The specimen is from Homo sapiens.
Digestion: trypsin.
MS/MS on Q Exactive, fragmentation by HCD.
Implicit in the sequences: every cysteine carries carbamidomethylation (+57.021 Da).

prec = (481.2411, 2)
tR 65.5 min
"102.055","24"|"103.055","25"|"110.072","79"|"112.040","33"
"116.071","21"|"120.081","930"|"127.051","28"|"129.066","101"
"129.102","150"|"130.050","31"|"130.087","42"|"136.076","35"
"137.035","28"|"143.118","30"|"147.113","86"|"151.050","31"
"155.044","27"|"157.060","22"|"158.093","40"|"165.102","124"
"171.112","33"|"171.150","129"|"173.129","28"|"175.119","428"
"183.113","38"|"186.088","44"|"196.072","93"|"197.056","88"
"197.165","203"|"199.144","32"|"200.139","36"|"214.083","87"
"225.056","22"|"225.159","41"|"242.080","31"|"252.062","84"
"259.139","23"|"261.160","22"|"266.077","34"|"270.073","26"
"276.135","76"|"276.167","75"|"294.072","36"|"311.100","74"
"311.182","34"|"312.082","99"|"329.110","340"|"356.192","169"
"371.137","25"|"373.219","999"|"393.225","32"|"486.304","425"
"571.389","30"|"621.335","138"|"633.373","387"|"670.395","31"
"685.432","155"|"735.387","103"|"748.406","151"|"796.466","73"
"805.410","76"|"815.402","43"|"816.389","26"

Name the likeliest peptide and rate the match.
1) [+42.0106]-NGDFLPTR: 85%

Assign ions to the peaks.
y3 373.219; imm. F 120.081; y1 175.119; y4 486.304; y5 633.373; b3 329.110; y3-NH3 356.192; y6 748.406; a1 129.066; b3-NH3 312.082; b2-H2O 196.072; b2-NH3 197.056; b2 214.083; y2 276.167; b3-H2O 311.100; a2 186.088; y1-NH3 158.093; y2-NH3 259.139; b1 157.060; internal FL 261.160

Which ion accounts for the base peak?
The peak at m/z 373.219 comes from y3, that is, the last 3 residues (PTR), charge 1+.

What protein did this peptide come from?
Putative PIP5K1A and PSMD4-like protein (PIPSL, A2A3N6), residues 503 to 510; number of other genes with the same peptide: 1.

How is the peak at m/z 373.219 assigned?
The ion observed at m/z 373.219 is y3. It represents the last 3 residues (PTR), charge 1+.

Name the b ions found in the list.
b1, b2 and b3.